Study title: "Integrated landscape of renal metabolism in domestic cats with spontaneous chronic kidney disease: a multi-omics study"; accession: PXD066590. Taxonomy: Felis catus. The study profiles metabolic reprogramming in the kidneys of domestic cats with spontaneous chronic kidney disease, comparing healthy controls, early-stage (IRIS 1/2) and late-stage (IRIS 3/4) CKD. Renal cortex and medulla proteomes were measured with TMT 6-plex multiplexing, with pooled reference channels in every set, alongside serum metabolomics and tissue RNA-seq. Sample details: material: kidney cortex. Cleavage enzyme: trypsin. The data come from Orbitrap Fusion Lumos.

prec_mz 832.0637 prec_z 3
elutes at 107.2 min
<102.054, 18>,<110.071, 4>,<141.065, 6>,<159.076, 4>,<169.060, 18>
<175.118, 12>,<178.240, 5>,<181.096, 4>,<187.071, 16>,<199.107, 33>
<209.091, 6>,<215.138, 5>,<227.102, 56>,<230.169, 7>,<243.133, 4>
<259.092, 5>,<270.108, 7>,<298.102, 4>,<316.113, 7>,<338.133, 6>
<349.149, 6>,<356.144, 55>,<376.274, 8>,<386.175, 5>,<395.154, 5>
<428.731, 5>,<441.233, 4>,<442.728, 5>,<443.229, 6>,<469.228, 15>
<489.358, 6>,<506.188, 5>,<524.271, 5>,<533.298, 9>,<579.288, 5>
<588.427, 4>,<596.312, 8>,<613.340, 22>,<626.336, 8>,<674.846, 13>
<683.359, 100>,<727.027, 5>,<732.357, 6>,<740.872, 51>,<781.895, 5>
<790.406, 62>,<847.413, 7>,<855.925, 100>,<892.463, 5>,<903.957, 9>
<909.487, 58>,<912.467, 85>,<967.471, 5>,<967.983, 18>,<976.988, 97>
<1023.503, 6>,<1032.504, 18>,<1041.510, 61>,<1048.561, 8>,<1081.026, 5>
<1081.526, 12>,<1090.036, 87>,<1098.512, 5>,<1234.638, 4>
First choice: EGEPEELMVDNWRPAQPLNNR - 99%
Modified residues: none
Explained intensity: 91%
Backbone bonds with an ion: 14 of 20
Neutral mass: 2493.169 Da
Identified fragments: 855.925 -> y14(2+), 683.359 -> y11(2+), 976.988 -> y16(2+), 1090.036 -> y18(2+), 912.467 -> y15(2+), 790.406 -> y13(2+), 1041.510 -> y17(2+), 909.487 -> y8, 227.102 -> EP internal, 356.144 -> EPE internal, 740.872 -> y12(2+), 199.107 -> EP-CO internal, 613.340 -> y5, 169.060 -> b2-H2O, 102.054 -> a1, 967.983 -> y16-H2O(2+), 1032.504 -> y17-H2O(2+), 187.071 -> b2, 469.228 -> PEEL internal, 674.846 -> y11-NH3(2+), 1081.526 -> y18-NH3(2+), 175.118 -> y1, 533.298 -> y9(2+), 903.957 -> y15-NH3(2+), 1048.561 -> y9-NH3, 596.312 -> y5-NH3, 626.336 -> y10(2+), 847.413 -> y14-NH3(2+), 316.113 -> b3, 338.133 -> EPE-H2O internal, 209.091 -> EP-H2O internal, 732.357 -> y12-NH3(2+), 892.463 -> y8-NH3, 395.154 -> b4-H2O, 215.138 -> EL-CO internal, 781.895 -> y13-NH3(2+), 259.092 -> EE internal, 727.027 -> y18(3+), 1081.026 -> y18-H2O(2+), 386.175 -> y3-NH3, 159.076 -> a2, 243.133 -> EL internal, 298.102 -> b3-H2O, 1234.638 -> y10-NH3